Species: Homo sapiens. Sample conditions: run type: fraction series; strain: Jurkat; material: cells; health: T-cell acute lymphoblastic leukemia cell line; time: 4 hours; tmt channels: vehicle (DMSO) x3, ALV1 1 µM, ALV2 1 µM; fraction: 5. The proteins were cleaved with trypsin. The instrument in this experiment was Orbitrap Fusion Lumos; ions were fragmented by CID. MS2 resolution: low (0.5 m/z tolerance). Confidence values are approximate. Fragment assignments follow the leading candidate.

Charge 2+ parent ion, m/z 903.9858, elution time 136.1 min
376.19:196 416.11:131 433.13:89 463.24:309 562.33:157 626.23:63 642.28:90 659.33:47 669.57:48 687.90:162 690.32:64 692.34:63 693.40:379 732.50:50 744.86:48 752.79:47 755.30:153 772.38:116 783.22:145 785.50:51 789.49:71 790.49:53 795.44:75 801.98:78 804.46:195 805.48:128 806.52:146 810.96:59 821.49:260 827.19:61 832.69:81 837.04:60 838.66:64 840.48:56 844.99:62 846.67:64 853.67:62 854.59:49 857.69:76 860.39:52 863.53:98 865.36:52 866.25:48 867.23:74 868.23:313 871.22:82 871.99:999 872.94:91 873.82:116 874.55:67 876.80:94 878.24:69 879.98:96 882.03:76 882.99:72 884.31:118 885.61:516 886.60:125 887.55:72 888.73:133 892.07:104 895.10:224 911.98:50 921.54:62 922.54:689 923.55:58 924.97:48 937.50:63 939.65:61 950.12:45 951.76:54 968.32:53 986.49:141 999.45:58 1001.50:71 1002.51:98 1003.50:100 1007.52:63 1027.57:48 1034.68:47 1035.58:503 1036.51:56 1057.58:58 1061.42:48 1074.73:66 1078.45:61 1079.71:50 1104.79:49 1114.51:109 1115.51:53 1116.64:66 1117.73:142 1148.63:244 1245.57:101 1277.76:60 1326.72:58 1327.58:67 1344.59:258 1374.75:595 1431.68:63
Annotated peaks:
y1	376.19
b5-NH3	416.11
b5	433.13
y2	463.24
y3	562.33
b7-NH3	642.28
b7	659.33
y10(2+)	687.90
y4	693.40
y11(2+)	744.86
b8-NH3	755.30
b8	772.38
y5-NH3	804.46
y5-NH3 isotope	805.48
y5	821.49
b9	885.61
b9 isotope	886.60
parent-H2O(2+)	895.10
y6	922.54
y6 isotope	923.55
b10	986.49
y7	1035.58
y7 isotope	1036.51
b11	1114.51
b11 isotope	1115.51
y8	1148.63
b12	1245.57
y9	1277.76
b13-NH3	1327.58
b13	1344.59
y10	1374.75
b14	1431.68
Best candidate: FGGGNPELLTQMVSK[+229.1629] (prob. 99%)
Modified residues: a TMT 6/10/11-plex tag on K15
Elemental formula: C77[13C]4H132N19[15N]O24S
Bonds covered: 11 of 14
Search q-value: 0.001
Protein's organism: Homo sapiens